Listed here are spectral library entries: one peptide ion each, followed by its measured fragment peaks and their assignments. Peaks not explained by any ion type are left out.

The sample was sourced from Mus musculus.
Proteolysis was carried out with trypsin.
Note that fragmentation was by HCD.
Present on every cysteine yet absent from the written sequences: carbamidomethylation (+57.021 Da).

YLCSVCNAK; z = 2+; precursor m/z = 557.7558
    129.102; 42 = y1-H2O
    130.087; 20 = y1-NH3
    133.043; 203 = immonium C(cam)
    136.076; 1000 = immonium Y
    147.113; 46 = y1
    218.150; 34 = y2
    220.075; 20 = int(CS-CO)
    230.060; 18 = int(CS-H2O)
    246.128; 14 = int(LC-CO)
    248.070; 30 = int(CS)
    249.160; 620 = a2
    274.123; 24 = int(LC)
    275.081; 32 = int(CN)
    277.155; 100 = b2
    315.167; 25 = y3-NH3
    329.128; 48 = int(CSV-H2O)
    332.193; 80 = y3
    346.119; 36 = int(CNA)
    347.139; 45 = int(CSV)
    410.677; 19 = y7-H2O 2+
    419.682; 44 = y7 2+
    437.186; 23 = b3
    475.198; 58 = y4-NH3
    492.224; 194 = y4
    507.169; 19 = int(CSVC)
    591.293; 107 = y5
    678.325; 281 = y6
    820.346; 30 = y7-H2O
    821.330; 55 = y7-NH3
    838.356; 571 = y7
    951.441; 85 = y8
Estimated probability: 99%

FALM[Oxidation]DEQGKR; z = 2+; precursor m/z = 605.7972
    120.081; 932 = immonium F
    157.134; 152 = int(AL-CO)
    175.119; 336 = y1
    185.129; 84 = int(AL)
    191.118; 733 = a2
    219.113; 993 = b2
    261.127; 62 = int(LM[Oxidation])
    263.070; 64 = int(M[Oxidation]D)
    303.215; 44 = y2
    332.197; 238 = b3
    360.236; 181 = y3
    376.155; 72 = int(LM[Oxidation]D)
    408.205; 172 = y7-CH4SO 2+
    440.204; 355 = y7 2+
    464.747; 523 = y8-CH4SO 2+
    479.232; 41 = b4
    488.295; 246 = y4
    496.746; 618 = y8 2+
    500.265; 251 = y9-CH4SO 2+
    532.265; 390 = y9 2+
    573.800; 392 = precursor-CH4SO 2+
    599.326; 47 = y5-H2O
    617.337; 393 = y5
    714.354; 41 = y6-H2O
    715.338; 93 = y6-NH3
    732.365; 1000 = y6
    815.402; 776 = y7-CH4SO
    861.390; 39 = y7-H2O
    879.400; 738 = y7
    928.486; 515 = y8-CH4SO
    992.485; 445 = y8
    999.524; 130 = y9-CH4SO
    1063.521; 119 = y9
Estimated probability: 99%

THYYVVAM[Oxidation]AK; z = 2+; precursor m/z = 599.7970
    110.071; 209 = immonium H
    129.103; 141 = y1-H2O
    130.087; 95 = y1-NH3
    147.113; 163 = y1
    211.120; 123 = a2
    218.150; 73 = y2
    239.114; 1000 = b2
    301.188; 72 = y3-CH4SO
    365.186; 92 = y3
    372.225; 95 = y4-CH4SO
    402.178; 305 = b3
    436.223; 121 = y4
    471.294; 87 = y5-CH4SO
    535.293; 97 = y5
    549.277; 82 = y9 2+
    634.361; 91 = y6
    733.426; 206 = y7-CH4SO
    797.425; 177 = y7
    896.490; 398 = y8-CH4SO
    960.488; 260 = y8
Estimated probability: 90%

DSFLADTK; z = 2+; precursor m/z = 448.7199
    120.081; 1000 = immonium F
    129.102; 246 = y1-H2O
    130.086; 62 = y1-NH3
    147.113; 161 = y1
    175.071; 367 = a2
    185.055; 39 = b2-H2O
    185.128; 35 = int(LA)
    187.071; 20 = int(AD)
    203.066; 140 = b2
    207.112; 97 = int(SF-CO)
    217.082; 30 = int(DT)
    230.150; 88 = y2-H2O
    233.164; 132 = int(FL-CO)
    235.107; 29 = int(SF)
    248.160; 581 = y2
    261.159; 75 = int(FL)
    288.119; 24 = int(ADT)
    300.155; 44 = int(LAD)
    332.124; 141 = b3-H2O
    345.176; 25 = y3-H2O
    350.134; 39 = b3
    363.187; 145 = y3
    401.202; 31 = int(LADT)
    416.213; 48 = y4-H2O
    434.224; 412 = y4
    529.297; 28 = y5-H2O
    547.308; 436 = y5
    694.376; 217 = y6
    781.408; 19 = y7
Estimated probability: 99%